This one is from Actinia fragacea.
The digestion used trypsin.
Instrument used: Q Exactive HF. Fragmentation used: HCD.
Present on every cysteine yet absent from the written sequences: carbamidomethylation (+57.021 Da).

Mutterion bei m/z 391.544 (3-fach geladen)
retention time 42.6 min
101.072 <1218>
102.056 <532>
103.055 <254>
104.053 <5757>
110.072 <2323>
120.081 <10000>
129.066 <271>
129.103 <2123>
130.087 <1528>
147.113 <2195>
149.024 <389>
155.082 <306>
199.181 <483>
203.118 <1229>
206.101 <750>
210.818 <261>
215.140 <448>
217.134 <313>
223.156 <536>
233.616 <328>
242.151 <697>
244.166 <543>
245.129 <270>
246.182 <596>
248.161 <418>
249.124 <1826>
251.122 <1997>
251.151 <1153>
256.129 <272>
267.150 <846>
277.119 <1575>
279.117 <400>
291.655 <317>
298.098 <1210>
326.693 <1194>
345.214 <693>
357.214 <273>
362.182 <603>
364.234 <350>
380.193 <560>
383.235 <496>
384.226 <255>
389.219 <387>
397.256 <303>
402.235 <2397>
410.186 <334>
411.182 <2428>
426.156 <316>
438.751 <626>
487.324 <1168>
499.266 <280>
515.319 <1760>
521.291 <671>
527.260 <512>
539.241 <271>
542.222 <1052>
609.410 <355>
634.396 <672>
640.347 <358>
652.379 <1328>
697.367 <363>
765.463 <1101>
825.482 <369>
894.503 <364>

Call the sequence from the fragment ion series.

Precursor m/z 391.544 at 3+ works out to 1171.610 Da neutral mass.

In the y series, reading runs from the C-terminus and begins at water plus a proton (19.018):
y1 147.113: +128.095 = K
y2 248.161: +101.048 = T
y3 345.214: +97.053 = P
y4 402.235: +57.021 = G
y5 515.319: +113.084 = L/I
y6 652.379: +137.060 = H
y7 765.463: +113.084 = L/I
y8 894.503: +129.040 = E
Delta (MH+ - last y): 278.11 = possibly F + M (order not shown)

Reading, N- to C-terminus: [gap 278.11]ELHLGPTK (unresolved stretches are given as masses). Leu and Ile weigh the same, so both are written L.

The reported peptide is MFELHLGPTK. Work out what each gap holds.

MF weighs 278.109, for the gap of 278.11.
Total: 1171.606 Da calculated, 1171.610 Da from the precursor.

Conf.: 99%
Interpreted peaks: 102.056: immonium E, 104.053: immonium M, 110.072: immonium H, 120.081: immonium F, 129.103: y1-H2O+, 130.087: y1-NH3+, 147.113: y1+, 155.082: int GP, 223.156: int LH-CO, 248.161: y2+, 249.124: int FE-CO, 251.122: a2+, 251.151: int LH, 256.129: int GPT, 277.119: int FE, 279.117: b2+, 326.693: y6++, 345.214: y3+, 362.182: int ELH-H2O, 364.234: int LHL, 380.193: int ELH, 383.235: y7++, 384.226: y4-H2O+, 402.235: y4+, 438.751: y8-H2O++, 515.319: y5+, 521.291: y9++, 527.260: int FELH, 652.379: y6+, 765.463: y7+, 894.503: y8+